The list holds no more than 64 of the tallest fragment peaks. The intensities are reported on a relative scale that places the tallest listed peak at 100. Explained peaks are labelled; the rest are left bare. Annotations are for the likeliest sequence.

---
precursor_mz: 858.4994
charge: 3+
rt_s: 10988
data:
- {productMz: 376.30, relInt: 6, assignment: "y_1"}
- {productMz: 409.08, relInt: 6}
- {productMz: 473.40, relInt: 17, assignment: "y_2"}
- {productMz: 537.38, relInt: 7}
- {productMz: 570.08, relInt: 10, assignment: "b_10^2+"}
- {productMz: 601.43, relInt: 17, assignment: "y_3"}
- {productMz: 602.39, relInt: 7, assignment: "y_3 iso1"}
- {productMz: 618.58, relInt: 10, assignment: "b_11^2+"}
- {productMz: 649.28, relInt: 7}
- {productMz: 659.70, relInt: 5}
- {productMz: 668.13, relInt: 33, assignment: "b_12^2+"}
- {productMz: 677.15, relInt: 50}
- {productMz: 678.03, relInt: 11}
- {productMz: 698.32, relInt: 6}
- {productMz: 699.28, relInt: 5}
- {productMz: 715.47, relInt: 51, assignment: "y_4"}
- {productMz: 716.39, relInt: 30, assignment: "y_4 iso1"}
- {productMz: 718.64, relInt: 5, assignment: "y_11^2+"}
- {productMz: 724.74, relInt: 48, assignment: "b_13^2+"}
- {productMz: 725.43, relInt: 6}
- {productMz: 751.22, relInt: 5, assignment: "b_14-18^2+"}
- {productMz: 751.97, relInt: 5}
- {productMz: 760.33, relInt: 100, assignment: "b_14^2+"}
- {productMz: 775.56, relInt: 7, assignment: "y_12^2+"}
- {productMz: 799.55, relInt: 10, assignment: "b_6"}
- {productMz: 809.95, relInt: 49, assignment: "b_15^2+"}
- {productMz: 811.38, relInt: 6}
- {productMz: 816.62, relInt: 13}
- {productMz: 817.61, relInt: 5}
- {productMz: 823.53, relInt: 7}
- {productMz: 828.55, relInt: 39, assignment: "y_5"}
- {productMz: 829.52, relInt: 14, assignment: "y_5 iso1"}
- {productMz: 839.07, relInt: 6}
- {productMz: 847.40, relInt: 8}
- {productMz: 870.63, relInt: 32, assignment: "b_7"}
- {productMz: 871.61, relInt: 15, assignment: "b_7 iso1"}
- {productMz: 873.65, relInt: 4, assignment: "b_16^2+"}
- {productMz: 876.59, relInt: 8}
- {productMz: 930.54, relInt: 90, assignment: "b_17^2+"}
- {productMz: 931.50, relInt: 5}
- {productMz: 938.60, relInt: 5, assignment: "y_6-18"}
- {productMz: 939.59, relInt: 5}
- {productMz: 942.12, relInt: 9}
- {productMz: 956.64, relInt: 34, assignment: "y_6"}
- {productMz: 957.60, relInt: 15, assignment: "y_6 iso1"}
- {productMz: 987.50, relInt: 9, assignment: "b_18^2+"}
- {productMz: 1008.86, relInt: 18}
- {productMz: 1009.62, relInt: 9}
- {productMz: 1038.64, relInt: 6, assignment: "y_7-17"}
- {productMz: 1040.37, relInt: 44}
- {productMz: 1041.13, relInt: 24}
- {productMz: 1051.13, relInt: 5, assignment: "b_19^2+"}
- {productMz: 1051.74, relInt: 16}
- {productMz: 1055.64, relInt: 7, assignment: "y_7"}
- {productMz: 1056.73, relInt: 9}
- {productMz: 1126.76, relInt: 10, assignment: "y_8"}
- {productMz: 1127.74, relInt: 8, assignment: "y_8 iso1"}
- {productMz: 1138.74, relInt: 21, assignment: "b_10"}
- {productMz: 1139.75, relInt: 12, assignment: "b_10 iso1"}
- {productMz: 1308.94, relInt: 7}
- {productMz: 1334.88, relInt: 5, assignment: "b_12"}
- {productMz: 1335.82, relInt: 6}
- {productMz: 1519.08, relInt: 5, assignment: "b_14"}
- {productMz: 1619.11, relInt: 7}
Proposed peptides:
1. (tmt)-LGGLTQAPGNPVLAVQINQD(-h2o)K(tmt) (prob. 90%)
Mods: a TMT 6/10/11-plex tag on the N-terminus, dehydration on D20 and a TMT 6/10/11-plex tag on K21 | Formula: C109[13C]8H195N29[15N]2O33 | Monoisotopic mass: 2572.4743 Da | Bonds covered: 14 of 20 | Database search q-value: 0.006 | Organism: Homo sapiens

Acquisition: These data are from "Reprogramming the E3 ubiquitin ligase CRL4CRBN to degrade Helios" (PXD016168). Taxon: Homo sapiens. Urea lysis, reduction/alkylation, methanol/chloroform precipitation, LysC/trypsin digestion, TMT 11-plex labelling, high-pH reversed-phase fractionation into 24 pooled fractions; nanoLC 190 min gradient on Orbitrap Fusion Lumos. Recorded for this sample: run type: fraction series; strain: Jurkat; material: cells; health: T-cell acute lymphoblastic leukemia cell line; time: 4 hours; tmt channels: vehicle (DMSO) x3, ALV1 1 µM, ALV2 1 µM; fraction: 12. Protein digestion was performed with trypsin. Note that the data were acquired on Orbitrap Fusion Lumos with CID fragmentation. Fragment masses are of low resolution, good to about 0.5 m/z.